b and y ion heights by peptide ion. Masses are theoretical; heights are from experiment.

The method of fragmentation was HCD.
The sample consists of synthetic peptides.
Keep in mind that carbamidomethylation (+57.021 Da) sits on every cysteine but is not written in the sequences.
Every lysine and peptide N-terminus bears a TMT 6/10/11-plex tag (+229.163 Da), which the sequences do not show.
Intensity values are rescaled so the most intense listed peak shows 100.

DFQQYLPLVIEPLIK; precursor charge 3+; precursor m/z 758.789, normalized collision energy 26
350.252	30	y4++
376.276	16	y1
414.773	2	y5++
489.360	12	y2
602.444	4	y3
620.324	2	b3
625.918	12	y9++
699.497	100	y4
748.383	13	b4
828.539	24	y5
911.446	23	b5
941.623	21	y6
1024.530	77	b6
1040.692	4	y7
1153.776	1	y8
1234.667	9	b8
1250.828	13	y9
1333.735	9	b9
1446.819	3	b10
1575.862	6	b11

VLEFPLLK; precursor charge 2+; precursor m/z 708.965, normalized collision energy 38
329.239	74	b1
350.252	3	y4++
376.276	53	y1
423.786	1	y5++
442.323	36	b2
489.360	28	y2
571.365	89	b3
602.444	8	y3
699.497	100	y4
718.434	53	b4
815.486	4	b5
846.565	32	y5
928.570	12	b6
975.608	14	y6
1041.655	8	b7
1088.692	23	y7

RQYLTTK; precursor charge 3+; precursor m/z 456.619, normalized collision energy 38
193.639	12	b1++
239.165	4	y2++
257.669	17	b2++
339.200	22	b3++
376.276	77	y1
386.271	20	b1
395.742	11	b4++
446.266	12	b5++
477.323	85	y2
496.790	8	b6++
578.371	100	y3
677.393	12	b3
691.455	19	y4
790.477	7	b4
854.518	6	y5
982.577	5	y6
992.573	5	b6

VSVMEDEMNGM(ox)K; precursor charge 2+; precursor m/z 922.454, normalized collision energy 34
329.239	8	b1
376.276	5	y1
416.271	5	b2
515.339	5	b3
580.333	1	y3
646.380	3	b4
775.422	2	b5
825.416	1	y5
890.449	100	b6
954.459	2	y6
1019.492	3	b7
1150.532	2	b8
1264.575	2	b9
1515.669	1	y11

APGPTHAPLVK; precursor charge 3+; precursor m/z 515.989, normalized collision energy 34
301.207	8	b1
343.244	17	y4++
376.276	25	y1
378.763	2	y5++
395.724	75	b6++
431.243	40	b7++
447.292	2	y6++
455.282	9	b3
475.344	27	y2
479.769	1	b8++
536.311	3	b9++
552.334	1	b4
588.428	12	y3
623.379	2	y10++
653.382	45	b5
685.481	100	y4
756.518	13	y5
790.441	7	b6
861.478	7	b7

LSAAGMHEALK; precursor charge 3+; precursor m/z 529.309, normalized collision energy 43
343.254	14	b1
376.276	42	y1
413.753	5	y5++
430.286	11	b2
449.244	10	b7++
489.360	24	y2
501.323	24	b3
513.766	11	b8++
549.284	3	b9++
560.397	45	y3
572.361	23	b4
629.382	100	b5
689.440	33	y4
760.422	49	b6
826.498	4	y5

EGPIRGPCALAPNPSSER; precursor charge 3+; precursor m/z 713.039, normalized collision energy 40
175.119	85	y1
288.143	3	y5++
304.162	8	y2
345.164	2	y6++
359.213	30	b1
391.194	8	y3
391.740	20	b5++
393.691	4	y7++
416.234	31	b2
420.250	6	b6++
468.777	5	b7++
478.226	6	y4
513.287	7	b3
548.792	15	b8++
575.278	54	y5
584.311	44	b9++
626.371	36	b4
640.853	67	b10++
676.371	89	b11++
689.321	15	y6
724.898	6	b12++
756.373	4	y14++
781.919	57	b13++
786.374	100	y7
830.446	2	b14++
857.411	47	y8
861.441	6	y16++
873.962	3	b15++
889.952	50	y17++
917.478	1	b16++
970.495	24	y9
981.999	17	b17++
1041.532	19	y10
1096.577	5	b8
1167.614	11	b9
1201.563	9	y11
1280.698	6	b10
1298.616	15	y12
1351.735	12	b11
1355.637	34	y13
1562.831	4	b13

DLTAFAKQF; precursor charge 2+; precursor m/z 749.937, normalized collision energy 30
345.197	61	b1
458.281	30	b2
559.329	31	b3
603.368	76	b7++
630.366	34	b4
651.403	22	y3
667.398	100	b8++
722.440	30	y4
777.434	24	b5
848.472	20	b6
869.508	27	y5
940.545	26	y6
1041.593	27	y7
1154.677	23	y8

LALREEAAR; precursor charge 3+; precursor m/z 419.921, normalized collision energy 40
175.119	92	y1
246.156	15	y2
317.193	41	y3
342.242	11	b4++
343.254	72	b1
366.193	2	y6++
406.763	8	b5++
414.291	100	b2
422.735	4	y7++
446.236	31	y4
471.285	40	b6++
506.803	9	b7++
527.375	23	b3
575.278	39	y5
941.562	1	b6

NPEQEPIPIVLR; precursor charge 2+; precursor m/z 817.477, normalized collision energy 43
175.119	48	y1
288.203	9	y2
344.213	100	b1
387.271	9	y3
441.266	6	b2
500.355	2	y4
570.308	26	b3
597.408	27	y5
698.367	22	b4
710.492	2	y6
807.545	56	y7
827.410	39	b5
924.462	9	b6
936.588	7	y8
1037.547	14	b7
1064.646	12	y9
1193.689	4	y10
1247.683	1	b9
1290.742	26	y11

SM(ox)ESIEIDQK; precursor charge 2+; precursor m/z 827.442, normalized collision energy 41
317.202	41	b1
376.276	39	y1
464.238	4	b2
504.334	100	y2
593.280	5	b3
619.361	30	y3
680.312	6	b4
732.445	21	y4
793.396	2	b5
861.488	16	y5
922.439	4	b6
974.572	8	y6
1035.523	2	b7
1061.604	7	y7
1190.647	3	y8

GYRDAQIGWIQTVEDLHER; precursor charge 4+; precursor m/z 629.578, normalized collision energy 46
175.119	51	y1
221.114	8	y3++
304.162	13	y2
361.195	18	b4++
396.714	5	b5++
441.220	17	y3
449.225	4	y7++
460.743	47	b6++
517.285	16	b7++
545.796	100	b8++
554.305	54	y4
638.835	49	b9++
669.331	19	y5
695.377	8	b10++
721.383	5	b4
759.407	4	b11++
792.420	4	b5
798.374	20	y6
897.442	8	y7
920.479	8	b6
998.490	7	y8
1090.584	26	b8